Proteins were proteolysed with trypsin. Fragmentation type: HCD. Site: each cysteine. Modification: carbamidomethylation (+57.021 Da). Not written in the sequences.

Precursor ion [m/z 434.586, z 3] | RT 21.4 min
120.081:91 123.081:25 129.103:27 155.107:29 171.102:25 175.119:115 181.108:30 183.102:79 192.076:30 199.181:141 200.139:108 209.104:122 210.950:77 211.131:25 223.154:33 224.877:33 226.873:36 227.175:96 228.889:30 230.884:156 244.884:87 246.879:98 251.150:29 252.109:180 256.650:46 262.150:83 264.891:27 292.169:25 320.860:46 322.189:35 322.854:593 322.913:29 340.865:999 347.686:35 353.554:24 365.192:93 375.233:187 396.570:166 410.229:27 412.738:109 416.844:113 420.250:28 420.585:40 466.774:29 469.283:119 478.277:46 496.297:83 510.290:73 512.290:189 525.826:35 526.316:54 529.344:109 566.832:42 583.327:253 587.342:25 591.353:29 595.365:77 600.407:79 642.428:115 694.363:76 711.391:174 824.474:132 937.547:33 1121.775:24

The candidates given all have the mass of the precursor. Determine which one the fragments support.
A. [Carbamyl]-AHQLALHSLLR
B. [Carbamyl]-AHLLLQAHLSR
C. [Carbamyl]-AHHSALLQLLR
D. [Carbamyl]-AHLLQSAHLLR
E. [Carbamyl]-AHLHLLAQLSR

Answer: B ([Carbamyl]-AHLLLQAHLSR). Series b and y, matched ions: 3 for A, 18 for B, 5 for C, 10 for D and 9 for E.

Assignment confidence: 0.99
Annotation: y1 at 175.119 | b3²⁺ at 183.102 | b2 at 252.109 | y4²⁺ at 256.650 | y2 at 262.150 | y5²⁺ at 292.169 | int AHL at 322.189 | y6-NH3²⁺ at 347.686 | b3 at 365.192 | y3 at 375.233 | y10³⁺ at 396.570 | y7²⁺ at 412.738 | y8²⁺ at 469.283 | b4 at 478.277 | y4 at 512.290 | y9²⁺ at 525.826 | y5 at 583.327 | b5 at 591.353 | y6-NH3 at 694.363 | y6 at 711.391 | y7 at 824.474 | y8 at 937.547